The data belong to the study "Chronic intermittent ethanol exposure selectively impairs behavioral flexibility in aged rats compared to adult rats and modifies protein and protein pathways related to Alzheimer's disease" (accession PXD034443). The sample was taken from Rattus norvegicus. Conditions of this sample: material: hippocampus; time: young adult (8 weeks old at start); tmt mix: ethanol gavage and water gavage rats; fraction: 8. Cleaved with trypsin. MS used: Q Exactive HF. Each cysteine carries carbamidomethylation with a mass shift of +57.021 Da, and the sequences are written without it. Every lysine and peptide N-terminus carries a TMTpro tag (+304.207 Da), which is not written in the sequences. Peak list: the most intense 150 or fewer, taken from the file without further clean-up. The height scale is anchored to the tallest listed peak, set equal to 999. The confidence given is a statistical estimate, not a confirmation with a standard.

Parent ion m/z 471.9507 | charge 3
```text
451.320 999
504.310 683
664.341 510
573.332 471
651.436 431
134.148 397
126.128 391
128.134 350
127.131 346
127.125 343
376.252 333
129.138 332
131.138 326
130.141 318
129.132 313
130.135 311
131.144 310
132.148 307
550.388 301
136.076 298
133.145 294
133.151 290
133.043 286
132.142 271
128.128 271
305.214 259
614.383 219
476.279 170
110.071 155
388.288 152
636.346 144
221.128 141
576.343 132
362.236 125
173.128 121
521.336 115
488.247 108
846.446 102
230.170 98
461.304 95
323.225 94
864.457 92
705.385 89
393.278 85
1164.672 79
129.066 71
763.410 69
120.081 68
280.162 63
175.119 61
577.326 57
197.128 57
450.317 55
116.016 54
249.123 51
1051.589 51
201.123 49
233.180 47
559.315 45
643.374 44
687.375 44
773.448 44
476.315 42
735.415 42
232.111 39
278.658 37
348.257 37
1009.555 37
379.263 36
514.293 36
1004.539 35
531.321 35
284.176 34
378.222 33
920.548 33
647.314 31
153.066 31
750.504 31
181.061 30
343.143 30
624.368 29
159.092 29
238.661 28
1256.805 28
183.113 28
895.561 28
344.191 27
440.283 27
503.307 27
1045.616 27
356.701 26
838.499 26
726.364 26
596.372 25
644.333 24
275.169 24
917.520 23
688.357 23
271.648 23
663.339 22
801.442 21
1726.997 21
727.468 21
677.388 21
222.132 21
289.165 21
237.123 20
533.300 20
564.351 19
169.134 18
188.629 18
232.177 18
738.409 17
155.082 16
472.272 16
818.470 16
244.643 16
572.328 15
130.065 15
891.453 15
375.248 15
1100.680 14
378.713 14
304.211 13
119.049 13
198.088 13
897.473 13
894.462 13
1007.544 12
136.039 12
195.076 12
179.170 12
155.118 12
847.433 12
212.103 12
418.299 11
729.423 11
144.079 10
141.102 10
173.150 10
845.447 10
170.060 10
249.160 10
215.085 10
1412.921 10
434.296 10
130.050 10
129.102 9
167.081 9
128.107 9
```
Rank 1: AQCVTVK, 99%
Modified residues: only the fixed ones
Theoretical neutral mass: 1412.8307 Da
Precursor error: -0.3 ppm
Matched intensity: 66%
Cleavages seen: 6 of 6
Protein match: RWD domain-containing protein 3 (Rwdd3, P0C7N0)
Protein positions: 78-84
Taxon: Rattus norvegicus
Observed mass: 1412.830 Da
Interpreted peaks:
  451.320 y1
  550.388 y2
  651.436 y3
  750.504 y4
  376.252 b1
  504.310 b2
  664.341 b3
  763.410 b4
  864.457 b5
  434.296 y1-NH3
  647.314 b3-NH3
  846.446 b5-H2O
  847.433 b5-NH3
  348.257 a1
  476.315 a2
  636.346 a3
  735.415 a4
  173.128 VT-CO internal
  183.113 VT-H2O internal
  201.123 VT internal
  133.043 imm. C(cam)
  305.214 cleaved tag
  126.128 reporter ion
  127.125 reporter ion
  127.131 reporter ion
  128.128 reporter ion
  128.134 reporter ion
  129.132 reporter ion
  129.138 reporter ion
  130.135 reporter ion
  130.141 reporter ion
  131.138 reporter ion
  131.144 reporter ion
  132.142 reporter ion
  132.148 reporter ion
  133.145 reporter ion
  133.151 reporter ion
  134.148 reporter ion